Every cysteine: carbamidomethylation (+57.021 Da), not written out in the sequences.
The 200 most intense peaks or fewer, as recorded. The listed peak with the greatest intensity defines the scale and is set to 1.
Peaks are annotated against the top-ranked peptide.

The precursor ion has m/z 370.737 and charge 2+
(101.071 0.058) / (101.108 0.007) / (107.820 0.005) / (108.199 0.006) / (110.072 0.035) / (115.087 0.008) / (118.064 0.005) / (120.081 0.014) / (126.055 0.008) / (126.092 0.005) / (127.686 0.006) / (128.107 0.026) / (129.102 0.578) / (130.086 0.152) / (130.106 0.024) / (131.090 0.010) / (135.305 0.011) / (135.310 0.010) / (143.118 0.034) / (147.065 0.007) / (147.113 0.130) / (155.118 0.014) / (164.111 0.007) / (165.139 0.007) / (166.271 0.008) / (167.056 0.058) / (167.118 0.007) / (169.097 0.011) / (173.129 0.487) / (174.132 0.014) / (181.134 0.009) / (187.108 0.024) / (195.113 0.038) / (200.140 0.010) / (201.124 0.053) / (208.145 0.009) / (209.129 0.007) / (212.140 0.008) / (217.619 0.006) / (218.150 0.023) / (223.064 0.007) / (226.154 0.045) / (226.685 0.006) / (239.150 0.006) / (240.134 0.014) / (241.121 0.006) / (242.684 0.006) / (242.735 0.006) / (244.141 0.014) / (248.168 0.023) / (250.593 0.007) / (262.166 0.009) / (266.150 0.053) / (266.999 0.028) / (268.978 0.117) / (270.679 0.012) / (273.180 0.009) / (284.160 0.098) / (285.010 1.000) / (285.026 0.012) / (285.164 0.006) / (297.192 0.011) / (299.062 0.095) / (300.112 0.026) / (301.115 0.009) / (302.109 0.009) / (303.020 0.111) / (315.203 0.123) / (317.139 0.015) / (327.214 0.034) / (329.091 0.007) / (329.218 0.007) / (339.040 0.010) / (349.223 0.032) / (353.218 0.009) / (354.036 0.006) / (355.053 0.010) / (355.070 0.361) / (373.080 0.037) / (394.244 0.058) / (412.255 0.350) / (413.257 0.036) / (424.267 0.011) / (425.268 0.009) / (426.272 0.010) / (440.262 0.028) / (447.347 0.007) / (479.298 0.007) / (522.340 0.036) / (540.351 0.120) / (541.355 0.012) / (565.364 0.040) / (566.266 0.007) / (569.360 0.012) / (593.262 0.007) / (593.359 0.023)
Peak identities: immonium K at 101.108, y1-H2O at 129.102, y1-NH3 at 130.086, y1-H2O+i at 130.106, y1-NH3+i at 131.090, y1 at 147.113, a2 at 173.129, a2+i at 174.132, y2-H2O at 200.140, b2 at 201.124, y2 at 218.150, b5²⁺ at 262.166, int(PPA) at 266.150, y5²⁺ at 270.679, y3-H2O at 297.192, y3 at 315.203, b3 at 329.218, y4-H2O at 394.244, y4 at 412.255, y4+i at 413.257, b4 at 426.272, y5 at 540.351, y5+i at 541.355
Putative peptide: TVKPPAK 99%
PTMs: none
Calculated mass: 739.4592 Da
Share of listed intensity explained: 45%
Neutral mass: 739.459 Da

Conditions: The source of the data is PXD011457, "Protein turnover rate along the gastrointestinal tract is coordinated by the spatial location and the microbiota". Origin (species): Mus musculus. The sample: fraction: SAX fraction pH 11. Enzyme used for proteolysis: trypsin. The fragments were produced by HCD.